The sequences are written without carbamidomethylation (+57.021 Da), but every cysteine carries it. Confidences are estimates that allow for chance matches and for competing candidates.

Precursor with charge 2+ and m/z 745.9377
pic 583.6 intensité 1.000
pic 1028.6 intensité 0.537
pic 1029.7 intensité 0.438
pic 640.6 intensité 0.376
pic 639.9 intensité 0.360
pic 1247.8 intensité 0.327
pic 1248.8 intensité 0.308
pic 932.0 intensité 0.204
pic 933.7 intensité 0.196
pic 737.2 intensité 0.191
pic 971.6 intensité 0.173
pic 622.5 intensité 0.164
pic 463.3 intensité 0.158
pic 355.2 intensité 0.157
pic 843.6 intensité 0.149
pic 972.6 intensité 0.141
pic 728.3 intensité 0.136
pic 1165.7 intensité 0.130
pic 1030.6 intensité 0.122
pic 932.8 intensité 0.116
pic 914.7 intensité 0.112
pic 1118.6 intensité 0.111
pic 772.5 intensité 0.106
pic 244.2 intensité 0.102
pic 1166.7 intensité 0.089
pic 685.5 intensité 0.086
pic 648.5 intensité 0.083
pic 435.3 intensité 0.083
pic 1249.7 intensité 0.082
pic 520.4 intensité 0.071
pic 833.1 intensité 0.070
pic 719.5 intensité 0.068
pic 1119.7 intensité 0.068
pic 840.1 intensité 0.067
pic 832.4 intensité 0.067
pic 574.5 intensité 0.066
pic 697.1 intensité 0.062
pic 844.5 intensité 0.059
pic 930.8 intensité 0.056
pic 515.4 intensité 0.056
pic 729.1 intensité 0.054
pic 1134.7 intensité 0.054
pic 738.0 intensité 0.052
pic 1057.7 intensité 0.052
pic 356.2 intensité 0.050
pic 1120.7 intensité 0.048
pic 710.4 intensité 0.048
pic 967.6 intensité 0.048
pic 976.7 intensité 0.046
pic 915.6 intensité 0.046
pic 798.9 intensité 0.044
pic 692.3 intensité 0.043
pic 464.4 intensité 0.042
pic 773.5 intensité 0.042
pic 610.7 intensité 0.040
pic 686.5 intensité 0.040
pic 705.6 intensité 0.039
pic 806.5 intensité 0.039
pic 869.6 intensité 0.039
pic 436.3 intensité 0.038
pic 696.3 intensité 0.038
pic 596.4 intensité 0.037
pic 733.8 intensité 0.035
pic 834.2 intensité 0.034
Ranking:
  VILHGGAASGLTGLPK, high
Modifications: none; Formula: C67H115N19O19; Theoretical neutral mass: 1489.8617 Da; Mass error: -0.5 ppm; Share of listed intensity explained: 62%; Bonds covered: 11 of 15; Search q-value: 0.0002; Species: Chlamydomonas reinhardtii; Measured neutral mass: 1489.861 Da
Peak labels:
ion	m/z
y13 2+	583.6
y12	1028.6
y12 13C	1029.7
y14 2+	639.9
b14	1247.8
b14 13C	1248.8
precursor-H2O 2+	737.2
y11	971.6
b4	463.3
y9	843.6
y13	1165.7
y10	914.7
y8	772.5
y2	244.2
y13 13C	1166.7
y7	685.5
b7	648.5
a4	435.3
b5	520.4
b8	719.5
y9 13C	844.5
y5	515.4
b13	1134.7
b11	976.7
y10 13C	915.6
b4 13C	464.4
y8 13C	773.5
y7 13C	686.5
b9	806.5

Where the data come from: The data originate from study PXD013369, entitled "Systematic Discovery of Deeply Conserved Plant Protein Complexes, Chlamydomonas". Source species: Chlamydomonas reinhardtii. The sample: run type: fraction series; strain: UTEX 2337 (cell wall-less); material: whole cells; extract: nuclear extract (CelLytic PN kit); method: size exclusion fractionation (BioSep-SEC-s4000), Orbitrap Fusion; fraction: 27. Protease: trypsin. MS2 resolution: low (0.5 m/z tolerance).